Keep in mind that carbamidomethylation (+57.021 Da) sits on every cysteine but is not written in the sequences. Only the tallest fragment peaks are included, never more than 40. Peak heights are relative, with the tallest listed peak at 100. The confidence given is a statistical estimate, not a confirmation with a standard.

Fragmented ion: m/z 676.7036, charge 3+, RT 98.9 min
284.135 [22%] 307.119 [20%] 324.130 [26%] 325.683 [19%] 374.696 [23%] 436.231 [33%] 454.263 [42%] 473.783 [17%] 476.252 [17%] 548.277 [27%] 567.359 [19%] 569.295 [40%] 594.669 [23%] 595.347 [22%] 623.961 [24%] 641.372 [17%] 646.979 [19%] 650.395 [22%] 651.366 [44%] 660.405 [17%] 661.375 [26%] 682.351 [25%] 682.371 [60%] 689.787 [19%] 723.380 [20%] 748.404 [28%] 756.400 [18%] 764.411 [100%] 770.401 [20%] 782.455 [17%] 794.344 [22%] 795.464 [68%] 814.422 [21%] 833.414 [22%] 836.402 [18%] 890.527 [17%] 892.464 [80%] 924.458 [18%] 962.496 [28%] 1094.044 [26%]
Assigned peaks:
436.231	y3+
325.683	y5++
764.411	y6+
892.464	y7+
569.295	b6+
682.371	b7+
795.464	b8+
890.527	b9-H2O+
476.252	internal NTLF
Best match: IDPSVGLLLDLQNTLFNR
Reliability: probable, 90%
Alternative assignments: -
Mods: none
Elemental formula: C91H150N24O28
Precursor mass error: -8.0 ppm
Bonds covered: 7 of 17
Protein: Short/branched chain specific acyl-CoA dehydrogenase, mitochondrial (EDS130_LOCUS19562, A0A814NEY7)
Location: 184-201
Observed mass: 2027.089 Da
Order not fixed by the main ion series: I1-G6, L9-L11, T14-L15, F16-R18

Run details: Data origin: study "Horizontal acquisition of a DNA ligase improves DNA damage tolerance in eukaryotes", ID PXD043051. The material is from Adineta vaga. Sample conditions: material: whole animal soluble protein extract. Enzyme used for proteolysis: trypsin. Instrument = timsTOF Pro.